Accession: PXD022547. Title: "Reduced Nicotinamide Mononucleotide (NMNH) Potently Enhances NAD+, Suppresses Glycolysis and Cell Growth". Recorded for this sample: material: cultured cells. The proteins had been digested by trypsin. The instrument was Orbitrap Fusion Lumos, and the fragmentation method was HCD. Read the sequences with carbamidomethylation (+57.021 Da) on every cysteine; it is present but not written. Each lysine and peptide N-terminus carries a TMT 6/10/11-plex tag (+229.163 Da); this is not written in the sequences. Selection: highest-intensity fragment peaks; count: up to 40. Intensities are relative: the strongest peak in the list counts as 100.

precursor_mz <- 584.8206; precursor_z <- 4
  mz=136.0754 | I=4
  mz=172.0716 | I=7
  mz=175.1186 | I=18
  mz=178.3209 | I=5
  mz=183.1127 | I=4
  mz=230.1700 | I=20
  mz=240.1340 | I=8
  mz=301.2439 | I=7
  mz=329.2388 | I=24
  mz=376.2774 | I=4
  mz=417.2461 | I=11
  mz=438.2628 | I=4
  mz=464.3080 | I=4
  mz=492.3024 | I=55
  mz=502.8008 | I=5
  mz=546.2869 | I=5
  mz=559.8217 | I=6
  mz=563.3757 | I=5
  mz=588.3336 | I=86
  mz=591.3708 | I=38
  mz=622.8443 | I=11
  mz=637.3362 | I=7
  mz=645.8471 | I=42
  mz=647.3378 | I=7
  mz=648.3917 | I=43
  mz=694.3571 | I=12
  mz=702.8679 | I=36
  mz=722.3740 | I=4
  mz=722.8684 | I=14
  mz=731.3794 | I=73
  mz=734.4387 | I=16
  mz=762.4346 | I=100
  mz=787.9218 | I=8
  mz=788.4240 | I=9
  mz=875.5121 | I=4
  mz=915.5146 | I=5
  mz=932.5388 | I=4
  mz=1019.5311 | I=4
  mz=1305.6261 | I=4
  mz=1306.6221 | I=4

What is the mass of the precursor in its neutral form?
2335.253 Da, the result of (m/z minus 1.00728) times 4.

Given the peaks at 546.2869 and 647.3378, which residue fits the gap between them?
Gap 101.0509: threonine (T), residue mass 101.0477.

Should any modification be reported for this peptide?
Yes, this peptide carries deamidation on N9.

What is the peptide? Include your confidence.
- VYVGNLGNN(+0.98)GNKTELER - confident, 98%

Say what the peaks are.
y1 (175.1186), y3 (417.2461), y4 (546.2869), y5 (647.3378), y6++ (502.8008), y7++ (559.8217), y8++ (588.3336), y9++ (645.8471), y10++ (702.8679), y11++ (731.3794), y12++ (787.9218), b1 (329.2388), b2 (492.3024), b3 (591.3708), b4 (648.3917), b5 (762.4346), b6 (875.5121), b7 (932.5388), y9-NH3++ (637.3362), y10-NH3++ (694.3571), y11-H2O++ (722.3740), y11-NH3++ (722.8684), b7-NH3 (915.5146), a1 (301.2439), a2 (464.3080), a3 (563.3757), a5 (734.4387), int GN (172.0716), imm Y (136.0754), intact tag (230.1700), y12++ isotope (788.4240)

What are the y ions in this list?
y1, y3, y4, y5, y6, y7, y8, y9, y10, y11 and y12.

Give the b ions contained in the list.
b1, b2, b3, b4, b5, b6 and b7.

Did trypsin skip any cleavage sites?
1 found, after K12.